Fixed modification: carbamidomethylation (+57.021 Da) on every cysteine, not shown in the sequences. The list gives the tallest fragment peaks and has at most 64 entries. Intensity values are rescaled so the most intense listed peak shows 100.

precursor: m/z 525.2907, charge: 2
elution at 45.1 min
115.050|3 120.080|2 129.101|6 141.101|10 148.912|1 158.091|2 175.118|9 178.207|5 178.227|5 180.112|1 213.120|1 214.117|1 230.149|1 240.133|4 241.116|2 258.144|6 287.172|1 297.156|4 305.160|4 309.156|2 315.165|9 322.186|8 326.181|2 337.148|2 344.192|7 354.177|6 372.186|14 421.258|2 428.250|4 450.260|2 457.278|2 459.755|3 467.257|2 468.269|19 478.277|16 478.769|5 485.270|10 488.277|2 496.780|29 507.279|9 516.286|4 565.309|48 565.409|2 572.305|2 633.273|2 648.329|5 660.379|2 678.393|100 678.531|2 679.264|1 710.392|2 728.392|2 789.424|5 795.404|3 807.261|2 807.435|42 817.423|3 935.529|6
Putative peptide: K(+114.04)ELSGVFR
Assignment confidence: 99%
Molecular formula: C46H76N14O14
Intensity explained: 67%
Bond coverage: 7 of 7
From protein: Insulin receptor substrate 4 (IRS4, O14654)
Location: 248-255
Protein's organism: Homo sapiens
Precursor neutral mass: 1048.567 Da
Order not shown by the fragments: none
Interpreted peaks:
120.080	immonium F
158.091	y1-NH3
175.118	y1
240.133	internal LSG-H2O
258.144	internal LSG
305.160	y2-NH3
315.165	b5^2
322.186	y2
344.192	a2
354.177	b2-H2O
372.186	b2
421.258	y3
457.278	a3
467.257	b3-H2O
478.277	y4
485.270	b3
516.286	precursor-H2O^2
565.309	y5
572.305	b4
660.379	y6-H2O
678.393	y6
728.392	b6
789.424	y7-H2O
807.435	y7

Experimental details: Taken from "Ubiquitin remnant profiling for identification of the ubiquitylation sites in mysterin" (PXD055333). The sample under study is from Homo sapiens. Sample conditions: strain: HEK293T; material: cells; genotype: mysterin ATPase mutant (K2426A/K2775A) overexpression; extract: K-ε-GG ubiquitin remnant peptide enrichment. The sample was digested using trypsin. Peptides were fragmented with HCD and the spectra were recorded on Orbitrap Fusion Lumos.